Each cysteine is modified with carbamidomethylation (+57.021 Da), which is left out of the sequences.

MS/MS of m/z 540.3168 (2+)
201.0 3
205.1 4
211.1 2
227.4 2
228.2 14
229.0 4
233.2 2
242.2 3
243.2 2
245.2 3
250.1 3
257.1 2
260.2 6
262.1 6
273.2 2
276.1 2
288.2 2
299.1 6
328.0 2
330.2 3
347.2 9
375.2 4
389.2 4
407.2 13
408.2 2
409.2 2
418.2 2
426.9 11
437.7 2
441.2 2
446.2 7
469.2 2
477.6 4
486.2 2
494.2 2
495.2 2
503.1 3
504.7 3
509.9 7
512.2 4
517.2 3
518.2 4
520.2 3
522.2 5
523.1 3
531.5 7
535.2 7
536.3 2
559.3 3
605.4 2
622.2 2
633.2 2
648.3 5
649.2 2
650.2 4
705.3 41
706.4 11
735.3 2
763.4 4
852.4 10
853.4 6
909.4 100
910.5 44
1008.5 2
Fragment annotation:
b3: 228.2
y2-18: 242.2
y2: 260.2
a4: 347.2
b4: 375.2
y3-18: 389.2
y3: 407.2
y3 isotope: 408.2
y7^2: 426.9
y4: 535.2
y4 isotope: 536.3
y5: 648.3
y5 isotope: 649.2
y6: 705.3
y6 isotope: 706.4
y7: 852.4
y7 isotope: 853.4
y8: 909.4
y8 isotope: 910.5
y9: 1008.5
Rank 1: AVGFGLQFLK (0.99)
Formula: C53H82N12O12; Monoisotopic mass: 1078.6175 Da; Error: +1.4 ppm; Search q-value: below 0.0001; Protein: Uncharacterized protein YrhD (yrhD, O05396); Position in protein: 142-151; Measured neutral mass: 1078.619 Da

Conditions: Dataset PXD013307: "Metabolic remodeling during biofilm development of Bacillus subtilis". The biological source of the sample is Bacillus subtilis subsp. subtilis NCIB 3610 = ATCC 6051 = DSM 10. Sample details: strain: NCIB 3610; material: pellicle biofilm cells; time: 32 h. Proteolysis: trypsin. Acquired with HCD fragmentation. Fragments were measured at unit resolution, so match them within 0.5 m/z.